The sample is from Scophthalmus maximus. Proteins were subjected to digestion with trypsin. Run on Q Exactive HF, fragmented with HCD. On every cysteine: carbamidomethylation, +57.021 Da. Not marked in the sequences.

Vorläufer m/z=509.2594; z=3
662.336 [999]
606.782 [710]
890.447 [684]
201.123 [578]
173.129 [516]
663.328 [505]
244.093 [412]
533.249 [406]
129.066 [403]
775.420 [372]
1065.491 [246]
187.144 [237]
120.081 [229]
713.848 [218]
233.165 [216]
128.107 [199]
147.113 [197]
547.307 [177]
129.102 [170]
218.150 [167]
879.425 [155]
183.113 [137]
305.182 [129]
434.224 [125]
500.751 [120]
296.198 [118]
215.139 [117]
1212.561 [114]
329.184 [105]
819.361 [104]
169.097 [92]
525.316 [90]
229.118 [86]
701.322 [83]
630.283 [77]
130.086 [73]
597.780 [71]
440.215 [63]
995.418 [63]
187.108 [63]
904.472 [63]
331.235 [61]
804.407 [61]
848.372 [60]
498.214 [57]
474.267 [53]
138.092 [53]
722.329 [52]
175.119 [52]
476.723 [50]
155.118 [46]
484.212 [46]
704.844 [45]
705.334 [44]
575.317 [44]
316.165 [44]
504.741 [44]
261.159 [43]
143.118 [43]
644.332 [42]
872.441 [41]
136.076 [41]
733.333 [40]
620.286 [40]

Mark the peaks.
y1 +K 147.11
y2 +A 218.15
y3 +L 331.24
y5 +GH 525.32
y8 +GCH 879.43
y8^2 440.22
y9^2 +E 504.74
y10 +G 1065.49
y10^2 533.25
y11 +F 1212.56
y11^2 606.78
y12^2 +L 663.33
y13^2 +T 713.85
b2 +VT 201.12
y1-18 129.10
y1-17 130.09
y11-18^2 597.78
y13-18^2 704.84
y13-17^2 705.33
b2-18 183.11
b3-18 296.20
a2 173.13
int(TL-28) 187.14
int(TL) 215.14
int(LF-28) 233.17
int(GEG) 244.09
int(LF) 261.16
imm(F) 120.08

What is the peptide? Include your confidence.
VTLFGEGCHGHLAK - 99%

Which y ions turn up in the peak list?
y1, y2, y3, y5, y8, y9, y10, y11, y12 and y13.

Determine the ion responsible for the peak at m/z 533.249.
The m/z 533.249 peak is y10^2, meaning the last 10 residues (GEGCHGHLAK), charge 2+.